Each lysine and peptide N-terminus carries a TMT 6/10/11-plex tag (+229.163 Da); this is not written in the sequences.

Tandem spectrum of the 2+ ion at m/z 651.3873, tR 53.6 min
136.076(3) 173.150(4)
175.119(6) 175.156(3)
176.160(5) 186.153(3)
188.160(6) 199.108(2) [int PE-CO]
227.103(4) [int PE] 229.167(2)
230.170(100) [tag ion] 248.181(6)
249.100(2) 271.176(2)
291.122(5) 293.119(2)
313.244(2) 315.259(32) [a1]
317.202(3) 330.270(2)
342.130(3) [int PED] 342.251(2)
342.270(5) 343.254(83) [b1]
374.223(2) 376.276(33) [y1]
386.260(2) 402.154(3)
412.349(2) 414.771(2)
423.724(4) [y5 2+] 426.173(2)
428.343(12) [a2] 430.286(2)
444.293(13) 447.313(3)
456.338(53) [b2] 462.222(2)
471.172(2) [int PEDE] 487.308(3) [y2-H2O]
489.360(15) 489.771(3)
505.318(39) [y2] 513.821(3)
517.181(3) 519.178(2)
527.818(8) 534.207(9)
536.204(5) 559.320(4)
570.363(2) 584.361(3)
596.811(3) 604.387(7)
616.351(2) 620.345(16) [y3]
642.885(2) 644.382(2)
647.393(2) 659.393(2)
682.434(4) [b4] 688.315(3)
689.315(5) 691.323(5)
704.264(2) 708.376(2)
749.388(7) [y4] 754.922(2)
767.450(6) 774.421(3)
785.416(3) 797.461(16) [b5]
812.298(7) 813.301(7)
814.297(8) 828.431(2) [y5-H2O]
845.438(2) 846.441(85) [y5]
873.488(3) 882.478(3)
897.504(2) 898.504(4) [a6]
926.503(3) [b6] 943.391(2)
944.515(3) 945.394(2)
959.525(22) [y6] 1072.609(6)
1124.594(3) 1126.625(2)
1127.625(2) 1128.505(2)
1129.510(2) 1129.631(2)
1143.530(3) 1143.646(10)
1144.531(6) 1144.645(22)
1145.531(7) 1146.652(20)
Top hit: LLPEDEK [0.99]
Elemental formula: C53[13C]8H102N10[15N]2O18; Error: -3.4 ppm; Bonds covered: 6 of 6; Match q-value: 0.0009; Taxon: Drosophila melanogaster; Neutral mass: 1300.760 Da; Stretches of unproven order: none

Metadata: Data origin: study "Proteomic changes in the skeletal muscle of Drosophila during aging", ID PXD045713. The biological material was derived from Drosophila melanogaster. Sample details: run type: fraction series; strain: w1118; material: thorax (skeletal muscle), male; mixed conditions: age 1 week and 8 weeks; fraction: 13. The proteins were cleaved with trypsin. Tandem mass spectra were obtained on Orbitrap Fusion by means of HCD fragmentation.